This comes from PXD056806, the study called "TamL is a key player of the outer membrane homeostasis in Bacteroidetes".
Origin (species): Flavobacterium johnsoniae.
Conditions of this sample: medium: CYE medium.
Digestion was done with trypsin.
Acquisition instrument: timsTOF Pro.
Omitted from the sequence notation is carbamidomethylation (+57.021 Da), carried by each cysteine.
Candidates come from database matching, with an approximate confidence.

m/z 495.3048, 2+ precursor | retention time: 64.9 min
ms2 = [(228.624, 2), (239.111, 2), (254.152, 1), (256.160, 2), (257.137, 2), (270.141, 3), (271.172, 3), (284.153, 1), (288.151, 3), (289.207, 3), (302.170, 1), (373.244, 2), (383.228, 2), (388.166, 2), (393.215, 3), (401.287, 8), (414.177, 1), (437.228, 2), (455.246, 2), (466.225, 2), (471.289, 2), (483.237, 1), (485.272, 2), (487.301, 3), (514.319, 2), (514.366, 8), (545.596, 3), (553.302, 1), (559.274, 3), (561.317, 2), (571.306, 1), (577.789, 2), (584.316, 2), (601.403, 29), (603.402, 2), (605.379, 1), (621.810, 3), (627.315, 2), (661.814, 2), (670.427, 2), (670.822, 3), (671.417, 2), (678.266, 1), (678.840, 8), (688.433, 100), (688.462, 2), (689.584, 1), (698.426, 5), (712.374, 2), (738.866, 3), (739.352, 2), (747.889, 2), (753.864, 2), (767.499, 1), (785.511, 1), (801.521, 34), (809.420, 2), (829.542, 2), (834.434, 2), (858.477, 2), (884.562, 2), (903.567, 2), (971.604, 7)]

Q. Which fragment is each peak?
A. 271.172 = y2-NH3, 302.170 = b3, 401.287 = y3, 514.366 = y4, 571.306 = b6-H2O, 601.403 = y5, 670.427 = y6-H2O, 688.433 = y6, 801.521 = y7, 884.562 = y8-H2O

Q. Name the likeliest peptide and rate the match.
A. STISSLLLR, 0.99

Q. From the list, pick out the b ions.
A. b3.